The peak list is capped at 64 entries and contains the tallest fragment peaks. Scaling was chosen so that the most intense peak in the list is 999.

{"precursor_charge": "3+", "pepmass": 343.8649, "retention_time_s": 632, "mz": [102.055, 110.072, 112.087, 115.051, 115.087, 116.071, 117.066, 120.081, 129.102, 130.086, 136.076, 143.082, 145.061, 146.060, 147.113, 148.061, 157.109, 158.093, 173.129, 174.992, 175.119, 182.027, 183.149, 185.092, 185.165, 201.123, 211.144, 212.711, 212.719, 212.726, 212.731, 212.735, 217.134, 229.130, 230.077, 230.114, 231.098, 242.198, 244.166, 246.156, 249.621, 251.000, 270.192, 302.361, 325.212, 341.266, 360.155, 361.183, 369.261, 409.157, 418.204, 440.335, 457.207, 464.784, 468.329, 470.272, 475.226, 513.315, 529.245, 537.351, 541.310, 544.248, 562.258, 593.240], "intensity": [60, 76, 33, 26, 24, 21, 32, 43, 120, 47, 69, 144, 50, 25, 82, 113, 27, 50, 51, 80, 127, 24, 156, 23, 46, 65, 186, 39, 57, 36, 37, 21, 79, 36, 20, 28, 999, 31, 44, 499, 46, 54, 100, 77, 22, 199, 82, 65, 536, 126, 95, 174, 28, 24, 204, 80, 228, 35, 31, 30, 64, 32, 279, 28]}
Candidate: RLVVSGGDAR
Match probability: 0.99
PTMs: none; Calculated monoisotopic mass: 1028.5727 Da; Precursor mass error: +0.2 ppm; Intensity explained: 43%; Bond coverage: 8 of 9
Marked peaks: 175.119 y1 | 246.156 y2 | 361.183 y3 | 418.204 y4 | 475.226 y5 | 562.258 y6 | 270.192 b2 | 369.261 b3 | 468.329 b4 | 157.109 y1-18 | 158.093 y1-17 | 229.130 y2-17 | 544.248 y6-18 | 537.351 b5-18 | 242.198 a2 | 341.266 a3 | 440.335 a4 | 230.077 internal-GGD | 112.087 Imm-R-17

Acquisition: The sample analysed here came from Legionella pneumophila. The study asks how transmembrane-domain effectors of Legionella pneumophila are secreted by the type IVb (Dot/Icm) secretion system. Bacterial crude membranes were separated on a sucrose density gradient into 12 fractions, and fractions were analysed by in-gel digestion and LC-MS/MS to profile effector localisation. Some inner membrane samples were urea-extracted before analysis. Digest: trypsin. Acquisition: HCD on Q Exactive.